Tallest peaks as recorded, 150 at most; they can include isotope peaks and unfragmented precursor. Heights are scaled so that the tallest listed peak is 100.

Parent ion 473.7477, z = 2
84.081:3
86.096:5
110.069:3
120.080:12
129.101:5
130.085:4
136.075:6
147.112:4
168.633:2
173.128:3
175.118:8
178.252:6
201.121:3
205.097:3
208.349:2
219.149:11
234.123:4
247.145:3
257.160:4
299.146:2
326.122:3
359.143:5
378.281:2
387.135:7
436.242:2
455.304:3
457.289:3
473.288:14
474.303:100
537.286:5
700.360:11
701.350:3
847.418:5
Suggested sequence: VFYTTSTK
Estimated confidence: 99%
Close rivals: none close
Mods: none | Calculated monoisotopic mass: 945.4807 Da | Matched intensity: 28% | Cleavages seen: 5 of 7 | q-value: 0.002 | Order not shown by the fragments: T5-T7
Explained peaks:
| m/z | ion |
|---|---|
| 147.112 | y1 +K |
| 436.242 | y4 +TST |
| 537.286 | y5 +T |
| 700.360 | y6 +Y |
| 847.418 | y7 +F |
| 247.145 | b2 +VF |
| 129.101 | y1-H2O |
| 130.085 | y1-NH3 |
| 219.149 | a2 |
| 84.081 | immonium K-NH3 |
| 120.080 | immonium F |
| 136.075 | immonium Y |

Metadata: The sample: organism: Saccharomyces cerevisiae. Enzyme used for proteolysis: trypsin. Fragmented using HCD.